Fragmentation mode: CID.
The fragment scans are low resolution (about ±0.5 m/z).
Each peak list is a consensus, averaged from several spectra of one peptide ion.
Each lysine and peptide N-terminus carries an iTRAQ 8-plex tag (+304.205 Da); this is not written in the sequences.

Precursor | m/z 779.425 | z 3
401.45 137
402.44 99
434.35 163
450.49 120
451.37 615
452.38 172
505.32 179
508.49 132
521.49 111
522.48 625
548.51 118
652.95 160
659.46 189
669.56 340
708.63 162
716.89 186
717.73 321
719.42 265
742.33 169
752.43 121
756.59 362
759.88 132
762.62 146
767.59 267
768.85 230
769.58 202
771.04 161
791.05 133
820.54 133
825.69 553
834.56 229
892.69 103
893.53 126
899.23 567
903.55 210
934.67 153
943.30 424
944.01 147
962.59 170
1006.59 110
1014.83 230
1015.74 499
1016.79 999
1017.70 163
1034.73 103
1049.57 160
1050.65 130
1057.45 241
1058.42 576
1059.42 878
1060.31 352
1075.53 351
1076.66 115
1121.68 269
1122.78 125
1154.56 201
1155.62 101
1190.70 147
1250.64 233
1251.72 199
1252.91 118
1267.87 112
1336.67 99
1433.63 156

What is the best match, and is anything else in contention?
TVTIGDAIDGGEFSFAK, 0.99

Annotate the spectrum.
y1 451.37, y2 522.48, y3 669.56, y4 756.59, y5 903.55, b2 505.32, b4 719.42, b7 962.59, b8 1075.53, b9 1190.70, b11++ 652.95, b12 1433.63, b12++ 717.73, b13++ 791.05, b14++ 834.56, b16++ 943.30, y1-NH3 434.35, b12-H2O++ 708.63, b14-H2O++ 825.69, b15-H2O++ 899.23, b16-H2O++ or a7 934.67, y1 iso1 452.38, b8 iso1 1076.66